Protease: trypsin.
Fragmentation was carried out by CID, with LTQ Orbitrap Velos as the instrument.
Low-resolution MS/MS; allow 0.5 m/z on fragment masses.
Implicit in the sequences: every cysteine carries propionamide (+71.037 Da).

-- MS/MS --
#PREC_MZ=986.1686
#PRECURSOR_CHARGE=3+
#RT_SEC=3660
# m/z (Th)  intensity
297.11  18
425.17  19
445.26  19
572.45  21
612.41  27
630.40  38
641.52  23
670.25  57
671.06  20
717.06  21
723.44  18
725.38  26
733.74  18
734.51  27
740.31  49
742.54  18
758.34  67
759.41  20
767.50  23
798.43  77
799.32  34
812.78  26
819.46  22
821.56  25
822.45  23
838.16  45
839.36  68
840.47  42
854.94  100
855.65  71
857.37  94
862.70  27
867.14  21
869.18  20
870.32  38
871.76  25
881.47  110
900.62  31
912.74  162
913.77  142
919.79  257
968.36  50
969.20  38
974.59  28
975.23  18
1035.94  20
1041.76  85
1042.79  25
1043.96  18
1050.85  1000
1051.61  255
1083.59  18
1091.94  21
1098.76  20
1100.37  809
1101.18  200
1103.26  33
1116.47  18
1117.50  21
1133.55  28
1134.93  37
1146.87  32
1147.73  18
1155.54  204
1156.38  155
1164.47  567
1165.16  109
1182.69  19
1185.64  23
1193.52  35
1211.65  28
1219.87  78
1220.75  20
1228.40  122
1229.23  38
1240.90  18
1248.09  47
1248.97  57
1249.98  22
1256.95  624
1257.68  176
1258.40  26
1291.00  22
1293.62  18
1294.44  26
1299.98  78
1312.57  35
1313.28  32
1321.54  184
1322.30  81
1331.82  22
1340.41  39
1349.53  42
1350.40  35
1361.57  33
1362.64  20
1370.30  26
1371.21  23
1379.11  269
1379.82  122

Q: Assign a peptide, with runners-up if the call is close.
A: {"SLDEGQQVEFDIEQGPKGEQAVNVVKL": 0.99}

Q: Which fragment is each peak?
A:
y5+: 572.45
b6+: 630.40
b7-H2O+: 740.31
b7+: 758.34
b7+ isotope: 759.41
y15++: 798.43
b8-H2O+: 839.36
y16++: 854.94
b8+: 857.37
y24+++: 881.47
y17++: 912.74
y25+++: 919.79
y19-H2O++: 1041.76
y19++: 1050.85
y20++: 1100.37
b10+: 1133.55
y21-H2O++ or y21-NH3++: 1155.54
y21++: 1164.47
y22++: 1228.40
y23++: 1256.95
y24++: 1321.54
b12+: 1361.57
b12+ isotope: 1362.64
y25++: 1379.11

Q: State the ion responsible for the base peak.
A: The ion y19++ accounts for m/z 1050.85: the last 19 residues (EFDIEQGPKGEQAVNVVKL), charge 2+.

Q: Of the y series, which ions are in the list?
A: y5, y15, y16, y17, y19, y20, y21, y22, y23, y24 and y25.

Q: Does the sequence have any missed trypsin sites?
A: 2; cleavage was missed after K17 and K26.